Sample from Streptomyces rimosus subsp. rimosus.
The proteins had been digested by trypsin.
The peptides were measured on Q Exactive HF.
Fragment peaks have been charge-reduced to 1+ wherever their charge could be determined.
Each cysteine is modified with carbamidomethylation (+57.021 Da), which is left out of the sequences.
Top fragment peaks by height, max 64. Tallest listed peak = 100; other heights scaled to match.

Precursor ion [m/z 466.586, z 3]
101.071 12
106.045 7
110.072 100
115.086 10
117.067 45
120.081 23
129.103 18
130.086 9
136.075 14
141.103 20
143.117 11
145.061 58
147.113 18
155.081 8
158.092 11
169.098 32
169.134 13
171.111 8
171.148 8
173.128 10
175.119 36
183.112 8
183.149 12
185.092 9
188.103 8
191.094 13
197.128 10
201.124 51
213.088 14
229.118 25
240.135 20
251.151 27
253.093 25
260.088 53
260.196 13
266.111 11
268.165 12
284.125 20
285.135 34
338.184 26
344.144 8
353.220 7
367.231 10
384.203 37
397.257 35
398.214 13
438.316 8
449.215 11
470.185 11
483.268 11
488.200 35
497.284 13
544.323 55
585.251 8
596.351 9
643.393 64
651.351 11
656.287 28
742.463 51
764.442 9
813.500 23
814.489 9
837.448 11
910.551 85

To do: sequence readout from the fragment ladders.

At charge 3+, a precursor m/z of 466.586 gives a neutral mass of 1396.736 Da.

y ions, from the C-terminus, starting at water plus a proton (19.018):
y1 147.113: +128.095 = K
y2 260.196: +113.083 = L/I
y3 397.257: +137.061 = H
y4 544.323: +147.066 = F
y5 643.393: +99.070 = V
y6 742.463: +99.070 = V
y7 813.500: +71.037 = A
y8 910.551: +97.051 = P
End of the y ladder to MH+: 487.19 = an unread stretch

b series | from N-terminus | start H+ (1.007):
b2 145.061: +144.054 = a gap, perhaps G + S
b3 260.088: +115.027 = D
b5 488.200: +228.112 = a gap, perhaps D + L/I, or E + V, or M + P
b6 585.251: +97.051 = P
b7 656.287: +71.036 = A

These steps get as far as [144.054 Da]D[228.112 Da]PAVVFHLK, leaving the gaps open. L stands for leucine or isoleucine, which have the same mass.

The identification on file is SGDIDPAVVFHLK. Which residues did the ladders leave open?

144.054 Da is SG, whose residues add up to 144.053.
228.112 Da is ID, whose residues add up to 228.111.
The whole peptide comes to 1396.735 Da, against 1396.736 measured.

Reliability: very strong, 99%
Marked peaks: 110.072 immonium H | 117.067 a2+ | 120.081 immonium F | 129.103 y1-H2O+ | 130.086 y1-NH3+ | 141.103 int(PA-CO) | 143.117 int(AV-CO) | 145.061 b2+ | 147.113 y1+ | 169.098 int(PA) | 171.111 int(AV) | 185.092 int(DP-CO) | 201.124 int(DI-CO) | 213.088 int(DP) | 229.118 int(DI) | 251.151 int(HL) | 260.088 b3+ | 260.196 y2+ | 268.165 int(PAV) | 284.125 int(DPA) | 285.135 int(FH) | 344.144 int(DID) | 367.231 int(PAVV) | 384.203 int(VFH) | 397.257 y3+ | 470.185 b5-H2O+ | 483.268 int(VVFH) | 488.200 b5+ | 497.284 int(VFHL) | 544.323 y4+ | 585.251 b6+ | 643.393 y5+ | 656.287 b7+ | 742.463 y6+ | 813.500 y7+ | 910.551 y8+